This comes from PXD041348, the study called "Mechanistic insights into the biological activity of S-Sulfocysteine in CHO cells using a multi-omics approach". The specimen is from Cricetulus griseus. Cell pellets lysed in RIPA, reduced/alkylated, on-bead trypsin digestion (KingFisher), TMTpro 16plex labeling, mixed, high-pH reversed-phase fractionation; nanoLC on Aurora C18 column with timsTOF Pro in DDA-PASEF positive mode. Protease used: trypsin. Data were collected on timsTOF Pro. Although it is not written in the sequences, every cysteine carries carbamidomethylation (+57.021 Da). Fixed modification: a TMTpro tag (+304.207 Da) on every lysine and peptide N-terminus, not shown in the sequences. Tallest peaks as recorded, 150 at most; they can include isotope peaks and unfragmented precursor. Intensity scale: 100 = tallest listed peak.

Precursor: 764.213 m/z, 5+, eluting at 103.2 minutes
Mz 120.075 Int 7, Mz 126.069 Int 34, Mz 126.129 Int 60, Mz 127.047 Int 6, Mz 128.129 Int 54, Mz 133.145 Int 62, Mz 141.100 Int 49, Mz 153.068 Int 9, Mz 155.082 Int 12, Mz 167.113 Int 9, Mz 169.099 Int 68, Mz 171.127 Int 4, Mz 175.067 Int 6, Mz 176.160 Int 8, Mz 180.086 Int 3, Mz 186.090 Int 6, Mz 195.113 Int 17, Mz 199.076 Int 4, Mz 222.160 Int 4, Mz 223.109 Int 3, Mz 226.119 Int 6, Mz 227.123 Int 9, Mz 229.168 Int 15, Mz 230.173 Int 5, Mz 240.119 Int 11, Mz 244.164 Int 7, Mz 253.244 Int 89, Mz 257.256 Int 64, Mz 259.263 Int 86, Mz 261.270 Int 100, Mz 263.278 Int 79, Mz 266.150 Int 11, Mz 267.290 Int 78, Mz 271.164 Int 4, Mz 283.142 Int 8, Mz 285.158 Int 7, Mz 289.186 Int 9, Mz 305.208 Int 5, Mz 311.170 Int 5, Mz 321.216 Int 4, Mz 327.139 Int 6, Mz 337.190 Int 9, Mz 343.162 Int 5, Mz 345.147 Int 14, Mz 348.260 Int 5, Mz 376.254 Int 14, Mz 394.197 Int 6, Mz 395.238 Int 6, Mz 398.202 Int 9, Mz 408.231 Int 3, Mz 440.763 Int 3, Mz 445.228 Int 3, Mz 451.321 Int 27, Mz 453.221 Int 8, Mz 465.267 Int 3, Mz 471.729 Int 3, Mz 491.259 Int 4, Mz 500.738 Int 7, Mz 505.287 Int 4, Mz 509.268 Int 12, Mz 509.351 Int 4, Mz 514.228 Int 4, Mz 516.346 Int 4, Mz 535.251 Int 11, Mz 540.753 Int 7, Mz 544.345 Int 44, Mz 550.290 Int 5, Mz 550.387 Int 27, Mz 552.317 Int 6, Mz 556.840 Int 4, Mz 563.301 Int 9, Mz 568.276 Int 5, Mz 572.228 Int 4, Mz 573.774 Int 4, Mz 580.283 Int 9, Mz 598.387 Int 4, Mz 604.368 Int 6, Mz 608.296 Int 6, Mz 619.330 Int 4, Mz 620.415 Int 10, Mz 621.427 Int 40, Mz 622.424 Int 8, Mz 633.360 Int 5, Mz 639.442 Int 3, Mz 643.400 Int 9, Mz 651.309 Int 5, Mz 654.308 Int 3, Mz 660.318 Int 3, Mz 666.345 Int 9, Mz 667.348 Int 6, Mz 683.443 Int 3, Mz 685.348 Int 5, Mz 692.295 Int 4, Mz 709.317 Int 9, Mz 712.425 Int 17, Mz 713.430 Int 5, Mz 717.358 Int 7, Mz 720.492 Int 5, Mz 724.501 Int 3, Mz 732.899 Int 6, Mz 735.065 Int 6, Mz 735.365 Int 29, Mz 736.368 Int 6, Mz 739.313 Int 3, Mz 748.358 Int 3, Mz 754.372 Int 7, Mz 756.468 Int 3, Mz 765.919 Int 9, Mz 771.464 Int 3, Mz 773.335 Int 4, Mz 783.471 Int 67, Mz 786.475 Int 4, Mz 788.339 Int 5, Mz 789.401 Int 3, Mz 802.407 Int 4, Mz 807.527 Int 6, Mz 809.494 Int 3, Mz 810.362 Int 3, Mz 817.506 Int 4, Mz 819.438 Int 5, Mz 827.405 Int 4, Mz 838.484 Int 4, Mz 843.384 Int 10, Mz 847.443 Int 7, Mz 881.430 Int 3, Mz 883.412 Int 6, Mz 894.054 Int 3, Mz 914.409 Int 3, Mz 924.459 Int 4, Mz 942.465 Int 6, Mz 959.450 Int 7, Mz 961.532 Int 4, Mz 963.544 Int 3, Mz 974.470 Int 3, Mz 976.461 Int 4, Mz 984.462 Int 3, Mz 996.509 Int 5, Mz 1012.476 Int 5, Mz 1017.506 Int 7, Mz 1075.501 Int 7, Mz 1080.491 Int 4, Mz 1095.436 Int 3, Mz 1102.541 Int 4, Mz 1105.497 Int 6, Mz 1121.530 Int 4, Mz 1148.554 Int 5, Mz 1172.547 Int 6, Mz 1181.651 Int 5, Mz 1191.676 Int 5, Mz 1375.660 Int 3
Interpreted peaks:
ion	m/z
y(1)+ +K	451.321
y(2)+ +V	550.387
y(3)+ +A	621.427
y(4)+ +V	720.492
y(5)+ +S	807.527
b(1)+ +A	376.254
b(3)+ +PA	544.345
b(5)+ +PA	712.425
b(6)+ +A	783.471
y(12)-NH3++	732.899
a(1)+	348.260
a(3)+	516.346
reporter	126.129
reporter	128.129
reporter	133.145
b(5)+ iso1	713.430
Putative IDs:
#1 APAPAAPPAAATPEPQGEAPPAAATASSEQSVAVK (confidence 0.90)
Formula: C155[13C]14H272N40[15N]4O55
Calculated monoisotopic mass: 3816.0191 Da
Intensity explained: 24%
Backbone bonds with an ion: 9 of 34
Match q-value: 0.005
Protein match: Brain abundant, membrane attached signal protein 1 (LOC113833947, A0A8C2LTY0)
Protein positions: 197-231